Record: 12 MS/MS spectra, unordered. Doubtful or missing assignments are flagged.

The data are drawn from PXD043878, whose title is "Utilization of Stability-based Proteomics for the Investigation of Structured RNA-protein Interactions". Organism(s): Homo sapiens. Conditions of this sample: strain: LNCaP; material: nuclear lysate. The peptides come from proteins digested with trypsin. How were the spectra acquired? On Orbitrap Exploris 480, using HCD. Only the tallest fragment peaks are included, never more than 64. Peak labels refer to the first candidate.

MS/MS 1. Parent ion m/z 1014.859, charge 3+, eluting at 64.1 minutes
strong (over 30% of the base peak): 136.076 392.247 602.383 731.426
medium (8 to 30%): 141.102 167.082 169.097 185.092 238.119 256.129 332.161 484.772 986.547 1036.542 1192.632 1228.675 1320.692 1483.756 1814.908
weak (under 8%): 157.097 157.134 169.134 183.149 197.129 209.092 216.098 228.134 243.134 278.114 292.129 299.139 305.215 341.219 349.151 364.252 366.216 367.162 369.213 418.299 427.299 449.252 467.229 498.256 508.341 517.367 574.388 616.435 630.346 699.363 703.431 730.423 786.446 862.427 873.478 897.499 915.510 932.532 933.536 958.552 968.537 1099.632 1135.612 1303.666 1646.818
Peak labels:
- 630.346: y6
- 786.446: y7 +R
- 873.478: y8 +S
- 1036.542: y9 +Y
- 1135.612: y10 +V
- 1192.632: y11 +G
- 1320.692: y12 +Q
- 1483.756: y13 +Y
- 1646.818: y14 +Y
- 1814.908: y16 +PA
- 392.247: b1 +(tmtpro)-S
- 602.383: b3 +PI
- 731.426: b4 +E
- 915.510: b6 +PS
- 986.547: b7 +A
- 1099.632: b8 +L
- 1228.675: b9 +E
- 1303.666: y12-NH3
- 897.499: b6-H2O
- 968.537: b7-H2O
- 364.252: a1
- 574.388: a3
- 703.431: a4
- 958.552: a7
- 141.102: int PA-CO
- 157.097: int GV
- 167.082: int PS-H2O
- 169.097: int PA
- 169.134: int PV-CO
- 185.092: int PS
- 197.129: int PV
- 216.098: int NT
- 228.134: int LN
- 238.119: int PSA-H2O
- 243.134: int IE
- 256.129: int PSA
- 292.129: int YQ
- 332.161: int PAY
- 349.151: int YQG
- 369.213: int PSAL
- 498.256: int PSALE
- 136.076: imm Y
- 305.215: tag ion
Sequence: (tmtpro)-SPIEPSALEPAYYQGVYSRPVLNTS - 0.99
Calculated monoisotopic mass: 3041.5671 Da
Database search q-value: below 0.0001

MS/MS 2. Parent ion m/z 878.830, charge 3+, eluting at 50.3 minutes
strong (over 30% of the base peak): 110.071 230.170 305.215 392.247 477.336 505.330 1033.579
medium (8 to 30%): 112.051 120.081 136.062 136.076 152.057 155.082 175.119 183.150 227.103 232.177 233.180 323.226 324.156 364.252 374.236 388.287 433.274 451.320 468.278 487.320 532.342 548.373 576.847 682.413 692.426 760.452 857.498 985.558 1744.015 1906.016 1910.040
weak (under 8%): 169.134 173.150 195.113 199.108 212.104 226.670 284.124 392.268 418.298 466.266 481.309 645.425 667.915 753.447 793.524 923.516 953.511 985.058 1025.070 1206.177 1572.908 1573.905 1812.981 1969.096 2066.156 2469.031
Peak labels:
- 451.320: y1 +K(tmtpro)
- 692.426: y4 +PSG
- 481.309: y6^2 +RL
- 392.247: b1 +(tmtpro)-S
- 505.330: b2 +I
- 1572.908: y12-CH4SO
- 1969.096: y16-CH4SO
- 2066.156: y17-CH4SO
- 487.320: b2-H2O
- 364.252: a1
- 477.336: a2
- 857.498: p-CH4SO^3
- 284.124: int PEG
- 324.156: int PPE
- 305.215: tag ion
- 1573.905: y12-CH4SO M+1
Sequence: (tmtpro)-SIPPEGLAQSELM(ox)RLPSGK(tmtpro) - 0.90
Calculated monoisotopic mass: 2633.4708 Da
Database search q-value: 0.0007

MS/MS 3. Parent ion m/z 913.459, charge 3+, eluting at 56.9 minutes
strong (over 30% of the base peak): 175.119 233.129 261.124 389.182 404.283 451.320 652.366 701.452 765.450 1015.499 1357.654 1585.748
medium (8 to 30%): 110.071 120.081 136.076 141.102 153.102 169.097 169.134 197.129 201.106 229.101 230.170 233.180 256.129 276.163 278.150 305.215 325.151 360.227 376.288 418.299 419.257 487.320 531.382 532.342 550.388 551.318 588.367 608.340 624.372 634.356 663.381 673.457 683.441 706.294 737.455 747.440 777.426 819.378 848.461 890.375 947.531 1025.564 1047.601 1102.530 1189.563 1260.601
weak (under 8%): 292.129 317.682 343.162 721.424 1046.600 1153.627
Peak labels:
- 175.119: y1 +R
- 706.294: y7
- 819.378: y8 +I
- 1015.499: y10 +PV
- 1102.530: y11 +S
- 1189.563: y12 +S
- 1260.601: y13 +A
- 1357.654: y14 +P
- 1585.748: y16 +PM
- 404.283: b1 +(tmtpro)-V
- 551.318: b2 +M(ox)
- 652.366: b3 +T
- 765.450: b4 +I
- 1025.564: b6 +PY
- 1153.627: b7 +Q
- 487.320: b2-CH4SO
- 588.367: b3-CH4SO
- 634.356: b3-H2O
- 701.452: b4-CH4SO
- 747.440: b4-H2O
- 376.288: a1
- 624.372: a3
- 737.455: a4
- 141.102: int PA-CO
- 169.097: int PA
- 169.134: int PV-CO
- 197.129: int PV
- 201.106: int PM-CO
- 229.101: int PM
- 233.129: int PY-CO
- 256.129: int PAS
- 261.124: int PY
- 292.129: int YQ
- 343.162: int PASS
- 389.182: int PYQ
- 136.076: imm Y
- 305.215: tag ion
Sequence: (tmtpro)-VM(ox)TIPYQPMPASSPVICAGGQDR - 0.99
Calculated monoisotopic mass: 2737.3562 Da
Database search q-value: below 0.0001

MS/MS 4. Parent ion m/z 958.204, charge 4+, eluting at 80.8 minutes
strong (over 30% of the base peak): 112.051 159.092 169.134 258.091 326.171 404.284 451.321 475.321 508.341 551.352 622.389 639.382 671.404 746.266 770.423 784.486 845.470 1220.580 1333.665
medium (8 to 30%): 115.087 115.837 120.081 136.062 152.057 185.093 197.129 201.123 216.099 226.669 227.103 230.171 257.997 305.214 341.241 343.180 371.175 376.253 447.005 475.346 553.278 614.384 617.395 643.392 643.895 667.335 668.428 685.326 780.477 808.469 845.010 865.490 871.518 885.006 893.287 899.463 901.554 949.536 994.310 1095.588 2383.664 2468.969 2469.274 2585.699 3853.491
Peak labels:
- 451.321: y1 +K(tmtpro)
- 508.341: y2 +G
- 639.382: y3 +M
- 770.423: y4 +M
- 899.463: y5 +E
- 1095.588: y7 +PV
- 404.284: b1 +(tmtpro)-V
- 551.352: b2 +F
- 622.389: b3 +A
- 808.469: b4 +W
- 865.490: b5 +G
- 780.477: a4
- 216.099: int GTG
- 326.171: int PVE
- 120.081: imm F
- 159.092: imm W
- 305.214: tag ion
Sequence: (tmtpro)-VFAWGM(ox)GTNYQLGTGQDEDAWSPVEMMGK(tmtpro) - 0.90
Calculated monoisotopic mass: 3828.8083 Da
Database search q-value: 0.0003

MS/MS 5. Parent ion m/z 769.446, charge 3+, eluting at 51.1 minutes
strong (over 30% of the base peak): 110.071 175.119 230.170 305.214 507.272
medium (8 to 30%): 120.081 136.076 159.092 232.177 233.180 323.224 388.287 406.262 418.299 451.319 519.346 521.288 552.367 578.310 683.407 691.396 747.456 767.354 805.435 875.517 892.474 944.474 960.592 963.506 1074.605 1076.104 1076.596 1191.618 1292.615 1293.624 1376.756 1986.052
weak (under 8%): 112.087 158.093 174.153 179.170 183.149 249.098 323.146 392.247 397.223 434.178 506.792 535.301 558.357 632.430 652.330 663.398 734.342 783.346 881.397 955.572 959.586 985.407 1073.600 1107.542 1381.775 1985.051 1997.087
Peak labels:
- 451.319: y1 +K(tmtpro)
- 552.367: y2 +T
- 683.407: y3 +M
- 558.357: y4^2 +K(tmtpro)
- 392.247: b1 +(tmtpro)-S
- 507.272: b2 +D
- 578.310: b3 +A
- 691.396: b4 +L
- 805.435: b5 +N
- 892.474: b6 +S
- 963.506: b7 +A
- 1076.596: b8 +I
- 1191.618: b9 +D
- 663.398: a4
- 305.214: tag ion
Sequence: (tmtpro)-SDALNSAIDK(tmtpro)MTK(tmtpro) - 0.99
Calculated monoisotopic mass: 2305.3133 Da
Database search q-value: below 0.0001

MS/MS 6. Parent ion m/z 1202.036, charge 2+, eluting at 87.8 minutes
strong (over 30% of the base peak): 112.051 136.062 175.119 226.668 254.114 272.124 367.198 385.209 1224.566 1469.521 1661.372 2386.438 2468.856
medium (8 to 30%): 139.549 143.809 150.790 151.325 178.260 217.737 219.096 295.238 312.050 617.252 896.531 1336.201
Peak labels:
- 175.119: y1 +R
- 272.124: b3 +(ac)-AAS
- 385.209: b4 +L
- 254.114: b3-H2O
- 367.198: b4-H2O
Sequence: (ac)-AASLWM(ox)GDLEPYMDENFISR - 0.35 or (ac)-AASLWMGDLEPYM(ox)DENFISR - 0.25
Localization is not certain.

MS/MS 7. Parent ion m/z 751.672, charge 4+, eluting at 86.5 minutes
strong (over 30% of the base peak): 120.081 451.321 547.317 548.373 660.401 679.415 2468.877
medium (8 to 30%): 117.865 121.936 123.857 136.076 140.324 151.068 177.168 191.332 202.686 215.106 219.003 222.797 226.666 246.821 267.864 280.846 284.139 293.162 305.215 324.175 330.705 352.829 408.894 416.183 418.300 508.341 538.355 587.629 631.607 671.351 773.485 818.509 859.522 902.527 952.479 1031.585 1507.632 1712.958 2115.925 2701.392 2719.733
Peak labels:
- 451.321: y1 +K(tmtpro)
- 548.373: y2 +P
- 679.415: y3 +M
- 547.317: b2 +(tmtpro)-NQ
- 660.401: b3 +L
- 773.485: b4 +I
- 902.527: b5 +E
- 120.081: imm F
- 305.215: tag ion
Sequence: (tmtpro)-NQLIEQFPGIEPWLNQIMPK(tmtpro) - 0.90
Calculated monoisotopic mass: 3002.6549 Da
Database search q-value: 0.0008

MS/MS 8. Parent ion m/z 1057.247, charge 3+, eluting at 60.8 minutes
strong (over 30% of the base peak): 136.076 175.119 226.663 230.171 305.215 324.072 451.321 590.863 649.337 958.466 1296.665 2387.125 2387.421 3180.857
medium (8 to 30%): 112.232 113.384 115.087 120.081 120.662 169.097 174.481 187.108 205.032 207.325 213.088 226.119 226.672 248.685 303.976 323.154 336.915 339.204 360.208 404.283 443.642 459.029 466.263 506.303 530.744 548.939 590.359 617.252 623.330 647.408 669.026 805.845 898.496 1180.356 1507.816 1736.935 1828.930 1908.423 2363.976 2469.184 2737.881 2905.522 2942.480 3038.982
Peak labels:
- 175.119: y1 +R
- 649.337: y5
- 958.466: y8 +PPD
- 1296.665: y11 +PQL
- 590.863: b6^2
- 647.408: b7^2 +L
- 339.204: int PQL
- 305.215: tag ion
Sequence: (tmtpro)-K(tmtpro)AGSVELPAPSPMPQLPPDTLEMR - 0.90
Calculated monoisotopic mass: 3168.7172 Da
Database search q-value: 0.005

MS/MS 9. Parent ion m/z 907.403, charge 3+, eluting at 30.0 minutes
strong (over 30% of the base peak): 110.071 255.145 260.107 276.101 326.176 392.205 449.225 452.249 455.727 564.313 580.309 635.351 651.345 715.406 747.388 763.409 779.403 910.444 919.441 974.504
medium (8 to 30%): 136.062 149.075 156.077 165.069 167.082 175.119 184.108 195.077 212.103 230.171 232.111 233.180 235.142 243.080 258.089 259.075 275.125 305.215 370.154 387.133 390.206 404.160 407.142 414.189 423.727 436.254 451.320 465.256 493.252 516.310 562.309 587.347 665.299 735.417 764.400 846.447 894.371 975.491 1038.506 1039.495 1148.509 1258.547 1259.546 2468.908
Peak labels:
- 255.145: y2 +HV
- 392.205: y3 +H
- 449.225: y4 +G
- 562.309: y5 +L
- 747.388: y8 +GGA
- 919.441: y10 +GD
- 1148.509: y13 +GGD
- 452.249: b1 +(tmtpro)-M(ox)
- 580.309: b2 +Q
- 651.345: b3 +A
- 779.403: b4 +Q
- 910.444: b5 +M
- 1038.506: b6 +Q
- 1258.547: y14-H2O
- 1259.546: y14-NH3
- 516.310: b2-CH4SO
- 587.347: b3-CH4SO
- 715.406: b4-CH4SO
- 846.447: b5-CH4SO
- 974.504: b6-CH4SO
- 232.111: int QM-CO
- 260.107: int QM
- 275.125: int HH
- 276.101: int QM(ox)
- 404.160: int QM(ox)Q
- 407.142: int MQM(ox)
- 110.071: imm H
- 305.215: tag ion
Sequence: (tmtpro)-M(ox)QAQMQM(ox)QMQGGDGDGGALGHHV - 0.70 or (tmtpro)-M(ox)QAQMQMQM(ox)QGGDGDGGALGHHV - 0.25
Localization is not certain.

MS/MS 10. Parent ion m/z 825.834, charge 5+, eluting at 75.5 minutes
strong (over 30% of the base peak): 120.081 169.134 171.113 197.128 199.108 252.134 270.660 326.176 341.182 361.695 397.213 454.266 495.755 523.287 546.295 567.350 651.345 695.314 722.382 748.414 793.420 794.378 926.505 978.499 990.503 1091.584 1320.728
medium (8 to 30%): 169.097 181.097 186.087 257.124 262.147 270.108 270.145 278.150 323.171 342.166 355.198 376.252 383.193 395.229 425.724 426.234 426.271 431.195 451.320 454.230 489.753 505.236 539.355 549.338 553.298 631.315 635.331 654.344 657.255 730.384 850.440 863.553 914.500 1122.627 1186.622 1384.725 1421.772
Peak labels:
- 695.314: y6
- 794.378: y7 +V
- 990.503: y9 +PV
- 495.755: y9^2
- 1186.622: y11 +PV
- 1384.725: y13 +PT
- 376.252: b1 +(tmtpro)-A
- 523.287: b2 +M(ox)
- 651.345: b3 +Q
- 722.382: b4 +A
- 793.420: b5 +A
- 850.440: b6 +G
- 978.499: b7 +Q
- 1091.584: b8 +I
- 631.315: y6-CH4SO
- 730.384: y7-CH4SO
- 926.505: y9-CH4SO
- 1122.627: y11-CH4SO
- 635.331: y12-H2O^2
- 1320.728: y13-CH4SO
- 1421.772: y14-CH4SO
- 914.500: b7-CH4SO
- 252.134: int PAT-H2O
- 257.124: int AGQ
- 270.108: int PDG
- 270.145: int PAT
- 341.182: int PATA
- 383.193: int PDGL
- 395.229: int PTPV
- 431.195: int PTMT
- 454.230: int PDGLA
- 454.266: int PATAL
- 549.338: int PVPVVG
- 553.298: int PDGLAV
- 567.350: int PATALL
Sequence: (tmtpro)-AM(ox)QAAGQIPATALLPTMTPDGLAVTPTPVPVVGSQM(ox)TR - 0.90
Calculated monoisotopic mass: 4124.1644 Da
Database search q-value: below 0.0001

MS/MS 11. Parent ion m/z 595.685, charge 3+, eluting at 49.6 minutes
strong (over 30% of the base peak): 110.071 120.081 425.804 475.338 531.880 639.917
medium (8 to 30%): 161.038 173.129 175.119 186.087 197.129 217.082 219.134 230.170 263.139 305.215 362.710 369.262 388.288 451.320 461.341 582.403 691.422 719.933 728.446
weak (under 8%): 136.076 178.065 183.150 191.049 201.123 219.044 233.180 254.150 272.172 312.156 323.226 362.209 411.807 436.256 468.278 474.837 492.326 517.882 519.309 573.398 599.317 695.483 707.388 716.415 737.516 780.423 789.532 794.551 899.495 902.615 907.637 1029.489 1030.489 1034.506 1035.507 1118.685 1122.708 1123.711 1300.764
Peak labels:
- 219.134: y2 +LS
- 737.516: b1 +(tmtpro)-K(tmtpro)
- 369.262: b1^2
- 425.804: b2^2 +I
- 475.338: b3^2 +V
- 531.880: b4^2 +I
- 582.403: b5^2 +T
- 639.917: b6^2 +D
- 691.422: b7^2 +C
- 719.933: b8^2 +G
- 201.123: y2-H2O
- 573.398: b5-H2O^2
- 161.038: int CG
- 186.087: int GQ
- 191.049: int DC-CO
- 217.082: int TD
- 219.044: int DC
- 305.215: tag ion
Sequence: (tmtpro)-K(tmtpro)IVITDCGQLS - 0.99
Calculated monoisotopic mass: 1784.0363 Da
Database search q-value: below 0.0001

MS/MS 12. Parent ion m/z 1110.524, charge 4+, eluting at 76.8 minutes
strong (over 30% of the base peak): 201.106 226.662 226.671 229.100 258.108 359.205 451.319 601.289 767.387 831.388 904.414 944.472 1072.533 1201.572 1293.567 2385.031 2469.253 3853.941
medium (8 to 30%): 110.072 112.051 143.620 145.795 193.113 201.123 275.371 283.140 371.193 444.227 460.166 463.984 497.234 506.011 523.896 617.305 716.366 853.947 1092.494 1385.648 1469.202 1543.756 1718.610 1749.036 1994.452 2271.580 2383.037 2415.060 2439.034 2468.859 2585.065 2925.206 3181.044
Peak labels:
- 359.205: y3 +PSR
- 904.414: y9
- 1092.494: y11 +TS
- 1293.567: y13 +SN
- 716.366: b3 +(tmtpro)-M(ox)YT
- 831.388: b4 +D
- 944.472: b5 +I
- 1072.533: b6 +Q
- 1201.572: b7 +E
- 767.387: b4-CH4SO
- 371.193: int IQE
Sequence: (tmtpro)-M(ox)YTDIQEPMLSAAQEQFGGNPFASLVSNTSSGEGSQPSR - 0.90
Calculated monoisotopic mass: 4438.0654 Da
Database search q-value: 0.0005